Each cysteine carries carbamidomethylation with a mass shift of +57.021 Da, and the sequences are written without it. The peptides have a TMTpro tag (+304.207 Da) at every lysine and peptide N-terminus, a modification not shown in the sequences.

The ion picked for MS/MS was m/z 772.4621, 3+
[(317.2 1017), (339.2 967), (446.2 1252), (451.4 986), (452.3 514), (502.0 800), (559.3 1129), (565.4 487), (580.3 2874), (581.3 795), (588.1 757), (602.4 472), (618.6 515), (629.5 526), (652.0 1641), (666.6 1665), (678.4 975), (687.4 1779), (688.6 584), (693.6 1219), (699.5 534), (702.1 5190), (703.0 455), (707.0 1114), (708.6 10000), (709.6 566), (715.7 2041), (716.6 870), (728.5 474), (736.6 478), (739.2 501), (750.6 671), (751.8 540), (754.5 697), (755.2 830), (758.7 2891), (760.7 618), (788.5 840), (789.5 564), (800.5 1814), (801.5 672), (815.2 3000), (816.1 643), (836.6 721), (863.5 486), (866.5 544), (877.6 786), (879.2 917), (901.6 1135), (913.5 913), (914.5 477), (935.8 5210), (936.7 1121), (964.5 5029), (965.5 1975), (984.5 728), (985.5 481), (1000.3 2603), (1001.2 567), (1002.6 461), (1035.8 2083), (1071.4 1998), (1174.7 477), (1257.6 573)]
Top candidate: TLVGLLTSNQALLQLEAAR
Match probability: 90%
Modifications: only the fixed ones
Elemental formula: C96[13C]7H180N26[15N]2O31
Error: +4.3 ppm
Share of listed intensity explained: 47%
Cleavages seen: 14 of 18
Organism: Homo sapiens
Observed mass: 2314.364 Da
Residues whose order the peaks leave open: T1-V3, G4-L5, S8-N9
Peak labels: [(317.2, "y3"), (446.2, "y4"), (451.4, "b6²⁺"), (559.3, "y5"), (602.4, "b9²⁺"), (618.6, "b3"), (666.6, "b10²⁺"), (687.4, "y6"), (688.6, "y6 isotope"), (702.1, "b11²⁺"), (758.7, "b12²⁺"), (788.5, "b5"), (800.5, "y7"), (801.5, "y7 isotope"), (815.2, "b13²⁺"), (879.2, "b14²⁺"), (901.6, "b6"), (913.5, "y8"), (914.5, "y8 isotope"), (935.8, "b15²⁺"), (984.5, "y9"), (985.5, "y9 isotope"), (1000.3, "b16²⁺"), (1002.6, "b7"), (1035.8, "b17²⁺"), (1071.4, "b18²⁺")]

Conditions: Sample species: Homo sapiens. Experimental condition: material: retina (macular punch inferior to fovea); mixed in multiplex: post-mortem interval 12 h and 18 h, 7 donors; fraction: high pH fraction 35% acetonitrile. Digestion was done with trypsin. MS instrument: Orbitrap Eclipse | fragmentation: CID. MS2 resolution: low (0.5 m/z tolerance).